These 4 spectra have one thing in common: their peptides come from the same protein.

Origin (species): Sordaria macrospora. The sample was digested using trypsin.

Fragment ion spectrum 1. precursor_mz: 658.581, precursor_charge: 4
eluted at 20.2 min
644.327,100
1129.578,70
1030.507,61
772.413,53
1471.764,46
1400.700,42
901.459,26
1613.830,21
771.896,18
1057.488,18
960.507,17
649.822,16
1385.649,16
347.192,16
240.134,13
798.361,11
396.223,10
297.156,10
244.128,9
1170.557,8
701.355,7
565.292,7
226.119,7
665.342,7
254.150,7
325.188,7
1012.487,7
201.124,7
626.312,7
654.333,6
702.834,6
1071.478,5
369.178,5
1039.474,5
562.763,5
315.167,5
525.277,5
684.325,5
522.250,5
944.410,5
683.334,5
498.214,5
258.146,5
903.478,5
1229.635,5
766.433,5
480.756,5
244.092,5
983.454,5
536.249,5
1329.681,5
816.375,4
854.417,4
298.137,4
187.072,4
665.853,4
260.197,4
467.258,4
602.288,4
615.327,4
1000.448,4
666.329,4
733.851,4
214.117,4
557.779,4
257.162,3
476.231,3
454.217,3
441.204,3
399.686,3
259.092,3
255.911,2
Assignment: EGEKKEDTTAAAATVVEEKPAEAEK
Conf.: 98%
Other contenders: none
Explained peaks: 347.192 [y(3)] | 476.231 [y(4)] | 644.327 [y(6)] | 772.413 [y(7)] | 258.146 [y(7)+++] | 901.459 [y(8)] | 1030.507 [y(9)] | 1129.578 [y(10)] | 565.292 [y(10)++] | 1329.681 [y(12)] | 665.342 [y(12)++] | 1400.700 [y(13)] | 1471.764 [y(14)] | 771.896 [y(15)++] | 1613.830 [y(16)] | 187.072 [b(2)] | 701.355 [b(6)] | 816.375 [b(7)] | 626.312 [y(6)-H2O] | 1012.487 [y(9)-H2O] | 683.334 [b(6)-H2O] | 684.325 [b(6)-NH3] | 798.361 [b(7)-H2O] | 399.686 [b(7)-H2O++] | 1000.448 [b(9)-H2O] | 1071.478 [b(10)-H2O] | 536.249 [b(10)-H2O++] | 1385.649 [b(14)-H2O] | 654.333 [prec-NH3++++] | 201.124 [int(TV)] | 214.117 [int(AAA)] | 226.119 [int(TAA-H2O)] | 244.128 [int(TAA)] | 259.092 [int(EE)] | 297.156 [int(GEK-H2O)] | 298.137 [int(PAE)] | 315.167 [int(GEK)] | 369.178 [int(PAEA)]

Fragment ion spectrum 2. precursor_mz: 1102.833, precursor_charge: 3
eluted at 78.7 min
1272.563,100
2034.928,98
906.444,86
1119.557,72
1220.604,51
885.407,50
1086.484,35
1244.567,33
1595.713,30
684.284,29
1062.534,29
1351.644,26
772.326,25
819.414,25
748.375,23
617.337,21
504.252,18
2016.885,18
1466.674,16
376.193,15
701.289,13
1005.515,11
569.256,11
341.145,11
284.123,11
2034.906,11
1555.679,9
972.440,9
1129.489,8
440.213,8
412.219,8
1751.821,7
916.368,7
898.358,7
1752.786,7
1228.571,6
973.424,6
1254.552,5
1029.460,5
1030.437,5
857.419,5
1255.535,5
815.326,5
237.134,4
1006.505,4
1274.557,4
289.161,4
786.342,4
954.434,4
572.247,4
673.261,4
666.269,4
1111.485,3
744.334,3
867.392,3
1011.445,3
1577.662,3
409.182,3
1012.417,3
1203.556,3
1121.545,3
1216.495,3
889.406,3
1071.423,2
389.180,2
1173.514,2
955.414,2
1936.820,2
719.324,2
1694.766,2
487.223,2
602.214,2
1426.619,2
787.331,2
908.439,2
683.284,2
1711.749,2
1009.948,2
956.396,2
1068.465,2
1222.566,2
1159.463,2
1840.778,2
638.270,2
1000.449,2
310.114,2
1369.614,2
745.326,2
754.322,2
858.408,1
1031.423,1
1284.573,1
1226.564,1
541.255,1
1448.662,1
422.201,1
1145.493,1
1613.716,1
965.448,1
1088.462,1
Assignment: VHGDYEAISGGWPGEGVEDMTGGVSAMLQSNR
Conf.: 99%
Other contenders: none
Explained peaks: 289.161 [y(2)] | 376.193 [y(3)] | 504.252 [y(4)] | 617.337 [y(5)] | 748.375 [y(6)] | 819.414 [y(7)] | 906.444 [y(8)] | 1005.515 [y(9)] | 1062.534 [y(10)] | 1119.557 [y(11)] | 1220.604 [y(12)] | 1351.644 [y(13)] | 1466.674 [y(14)] | 1595.713 [y(15)] | 1694.766 [y(16)] | 2034.928 [y(20)] | 237.134 [b(2)] | 409.182 [b(4)] | 572.247 [b(5)] | 701.289 [b(6)] | 772.326 [b(7)] | 885.407 [b(8)] | 972.440 [b(9)] | 1029.460 [b(10)] | 1086.484 [b(11)] | 1272.563 [b(12)] | 1369.614 [b(13)] | 1555.679 [b(15)] | 487.223 [y(4)-NH3] | 1448.662 [y(14)-H2O] | 683.284 [b(6)-H2O] | 867.392 [b(8)-H2O] | 954.434 [b(9)-H2O] | 1011.445 [b(10)-H2O] | 1068.465 [b(11)-H2O] | 1254.552 [b(12)-H2O] | 744.334 [a(7)] | 857.419 [a(8)] | 1244.567 [a(12)] | 284.123 [int(PGE)] | 310.114 [int(HGD)] | 341.145 [int(PGEG)] | 440.213 [int(PGEGV)] | 569.256 [int(PGEGVE)]

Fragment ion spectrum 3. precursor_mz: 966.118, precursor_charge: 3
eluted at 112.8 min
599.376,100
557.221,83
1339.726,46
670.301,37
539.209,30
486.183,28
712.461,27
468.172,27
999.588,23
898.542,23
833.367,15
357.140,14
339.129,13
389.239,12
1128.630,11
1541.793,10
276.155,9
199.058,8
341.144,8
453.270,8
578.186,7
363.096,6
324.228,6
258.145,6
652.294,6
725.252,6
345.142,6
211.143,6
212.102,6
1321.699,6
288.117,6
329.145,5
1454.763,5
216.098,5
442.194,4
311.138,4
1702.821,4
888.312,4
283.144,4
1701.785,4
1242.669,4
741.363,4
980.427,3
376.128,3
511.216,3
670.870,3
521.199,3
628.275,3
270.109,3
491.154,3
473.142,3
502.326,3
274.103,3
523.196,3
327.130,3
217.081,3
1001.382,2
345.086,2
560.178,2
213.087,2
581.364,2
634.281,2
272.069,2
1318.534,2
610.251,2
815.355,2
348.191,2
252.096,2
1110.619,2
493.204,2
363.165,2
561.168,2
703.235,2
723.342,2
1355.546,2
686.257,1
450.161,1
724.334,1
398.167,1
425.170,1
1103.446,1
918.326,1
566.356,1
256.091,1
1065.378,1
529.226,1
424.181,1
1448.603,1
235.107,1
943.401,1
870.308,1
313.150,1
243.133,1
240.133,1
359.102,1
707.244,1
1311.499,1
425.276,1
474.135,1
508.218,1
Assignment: [-17.0265]-QTGSEALYFSQC[+57.0215]SDPNETWLPLLEK
Conf.: 99%
Other contenders: none
Explained peaks: 276.155 [y(2)] | 389.239 [y(3)] | 502.326 [y(4)] | 599.376 [y(5)] | 712.461 [y(6)] | 898.542 [y(7)] | 999.588 [y(8)] | 1128.630 [y(9)] | 1242.669 [y(10)] | 1339.726 [y(11)] | 1454.763 [y(12)] | 1541.793 [y(13)] | 213.087 [b(2)] | 270.109 [b(3)] | 357.140 [b(4)] | 486.183 [b(5)] | 557.221 [b(6)] | 670.301 [b(7)] | 833.367 [b(8)] | 980.427 [b(9)] | 1355.546 [b(12)] | 258.145 [y(2)-H2O] | 581.364 [y(5)-H2O] | 1110.619 [y(9)-H2O] | 252.096 [b(3)-H2O] | 339.129 [b(4)-H2O] | 468.172 [b(5)-H2O] | 539.209 [b(6)-H2O] | 652.294 [b(7)-H2O] | 815.355 [b(8)-H2O] | 329.145 [a(4)] | 529.226 [a(6)] | 211.143 [int(LP)] | 212.102 [int(PN)] | 216.098 [int(SQ)] | 217.081 [int(SE)] | 235.107 [int(FS)] | 243.133 [int(LE)] | 256.091 [int(GSE-H2O)] | 274.103 [int(GSE)] | 283.144 [int(YF-CO)] | 288.117 [int(SEA)] | 311.138 [int(YF)] | 324.228 [int(LPL)] | 327.130 [int(DPN)] | 341.144 [int(PNE)] | 345.086 [int(C[+57.0215]SD-H2O)] | 345.142 [int(NET)] | 348.191 [int(ALY)] | 363.096 [int(C[+57.0215]SD)] | 363.165 [int(FSQ)] | 376.128 [int(SQC[+57.0215])] | 398.167 [int(YFS)] | 442.194 [int(PNET)] | 453.270 [int(PLLE)] | 491.154 [int(QC[+57.0215]SD)] | 523.196 [int(FSQC[+57.0215])] | 628.275 [int(PNETW)]

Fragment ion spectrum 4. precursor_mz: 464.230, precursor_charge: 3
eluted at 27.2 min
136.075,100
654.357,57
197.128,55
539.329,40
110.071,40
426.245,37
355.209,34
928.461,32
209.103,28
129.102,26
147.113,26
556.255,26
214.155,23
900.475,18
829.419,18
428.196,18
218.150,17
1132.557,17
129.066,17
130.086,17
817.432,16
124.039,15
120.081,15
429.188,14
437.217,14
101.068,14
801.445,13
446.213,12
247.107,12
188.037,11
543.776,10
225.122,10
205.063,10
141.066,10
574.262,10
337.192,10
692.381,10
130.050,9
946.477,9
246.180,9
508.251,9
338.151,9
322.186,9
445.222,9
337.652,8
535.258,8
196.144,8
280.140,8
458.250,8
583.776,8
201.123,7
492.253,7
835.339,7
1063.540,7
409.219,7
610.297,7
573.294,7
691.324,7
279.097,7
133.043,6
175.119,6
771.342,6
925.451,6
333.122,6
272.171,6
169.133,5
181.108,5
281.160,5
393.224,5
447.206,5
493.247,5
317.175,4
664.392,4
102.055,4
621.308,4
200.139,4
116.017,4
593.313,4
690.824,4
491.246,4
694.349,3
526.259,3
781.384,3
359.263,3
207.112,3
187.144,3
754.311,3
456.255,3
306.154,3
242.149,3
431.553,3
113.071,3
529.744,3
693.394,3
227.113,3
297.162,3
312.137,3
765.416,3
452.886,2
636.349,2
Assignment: QIGM[+15.9949]QYDLAHAK
Conf.: 99%
Other contenders: none
Explained peaks: 147.113 [y(1)] | 218.150 [y(2)] | 355.209 [y(3)] | 426.245 [y(4)] | 539.329 [y(5)] | 654.357 [y(6)] | 409.219 [y(7)++] | 242.149 [b(2)] | 574.262 [b(5)] | 129.102 [y(1)-H2O] | 130.086 [y(1)-NH3] | 200.139 [y(2)-H2O] | 201.123 [y(2)-NH3] | 636.349 [y(6)-H2O] | 928.461 [y(8)-NH3] | 225.122 [b(2)-NH3] | 281.160 [b(3)-H2O] | 428.196 [b(4)-H2O] | 556.255 [b(5)-H2O] | 214.155 [a(2)] | 181.108 [int(AH-CO)] | 205.063 [int(GM[+15.9949])] | 209.103 [int(AH)] | 279.097 [int(YD)] | 280.140 [int(AHA)] | 322.186 [int(LAH)] | 333.122 [int(GM[+15.9949]Q)] | 393.224 [int(LAHA)] | 437.217 [int(DLAH)] | 110.071 [imm. H] | 136.075 [imm. Y]

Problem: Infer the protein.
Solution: Calpain catalytic domain-containing protein (SMACR_04079, A0A8S8ZMG9).

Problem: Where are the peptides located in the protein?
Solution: QTGSEALYFSQCSDPNETWLPLLEK (293-317), VHGDYEAISGGWPGEGVEDMTGGVSAMLQSNR (322-353), QIGMQYDLAHAK (609-620), EGEKKEDTTAAAATVVEEKPAEAEK (774-798).

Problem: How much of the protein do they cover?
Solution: The covered part amounts to 94 of 890 residues (11%).